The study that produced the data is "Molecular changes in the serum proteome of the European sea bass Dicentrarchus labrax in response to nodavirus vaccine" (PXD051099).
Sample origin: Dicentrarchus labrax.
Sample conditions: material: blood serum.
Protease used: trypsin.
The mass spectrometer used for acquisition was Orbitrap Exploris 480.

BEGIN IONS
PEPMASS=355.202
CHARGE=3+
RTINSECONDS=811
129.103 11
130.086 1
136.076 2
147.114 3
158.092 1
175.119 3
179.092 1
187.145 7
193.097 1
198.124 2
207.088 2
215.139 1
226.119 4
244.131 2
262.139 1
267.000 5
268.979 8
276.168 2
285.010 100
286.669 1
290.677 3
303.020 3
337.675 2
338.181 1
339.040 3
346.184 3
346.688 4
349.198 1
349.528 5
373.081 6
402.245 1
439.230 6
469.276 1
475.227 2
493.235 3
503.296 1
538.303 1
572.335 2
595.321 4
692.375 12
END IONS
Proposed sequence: KN(deam)KPGVYTR (confidence 99%)
Mods: deamidation on N2 | Cleavages seen: 7 of 8 | Order not shown by the fragments: K1-N2
Peak annotations: Imm-Y 136.076; y1-NH3 158.092; y1 175.119; b2-H2O 226.119; b2 244.131; y2 276.168; y6-NH3++ 338.181; y6++ 346.688; precursor-H2O+++ 349.198; precursor-NH3+++ 349.528; y3 439.230; b4 469.276; y4 538.303; y5 595.321; y6 692.375